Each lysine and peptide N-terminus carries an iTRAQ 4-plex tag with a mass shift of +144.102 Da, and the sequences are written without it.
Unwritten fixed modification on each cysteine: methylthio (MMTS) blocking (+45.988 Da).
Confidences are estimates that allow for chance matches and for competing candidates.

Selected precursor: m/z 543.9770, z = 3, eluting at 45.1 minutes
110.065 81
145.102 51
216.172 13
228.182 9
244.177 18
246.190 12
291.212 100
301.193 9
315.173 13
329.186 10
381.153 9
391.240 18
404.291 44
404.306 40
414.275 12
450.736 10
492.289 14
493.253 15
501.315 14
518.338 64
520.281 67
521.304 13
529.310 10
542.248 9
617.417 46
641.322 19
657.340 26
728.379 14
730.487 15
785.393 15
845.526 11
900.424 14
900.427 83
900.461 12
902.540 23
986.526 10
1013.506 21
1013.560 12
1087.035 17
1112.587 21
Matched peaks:
291.212  y1 +K
404.306  y2 +I
518.338  y3 +N
617.417  y4 +V
730.487  y5 +L
845.526  y6 +D
902.540  y7 +G
244.177  b1 +V
391.240  b2 +F
520.281  b3 +E
657.340  b4 +H
728.379  b5 +A
785.393  b6 +G
900.427  b7 +D
1013.506  b8 +L
1112.587  b9 +V
501.315  y3-NH3
492.289  a3
What it could be:
* VFEHAGDLVNIK - 0.99
Modifications: only the fixed ones; Calculated mass: 1628.9130 Da; Error: -2.3 ppm; Share of listed intensity explained: 60%; Cleavages seen: 11 of 11; Measured neutral mass: 1628.909 Da

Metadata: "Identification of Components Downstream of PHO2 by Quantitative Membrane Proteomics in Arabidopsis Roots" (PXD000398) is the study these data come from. In terms of species, the sample is from Arabidopsis thaliana. Proteolysis was carried out with trypsin. Spectra from TripleTOF 5600.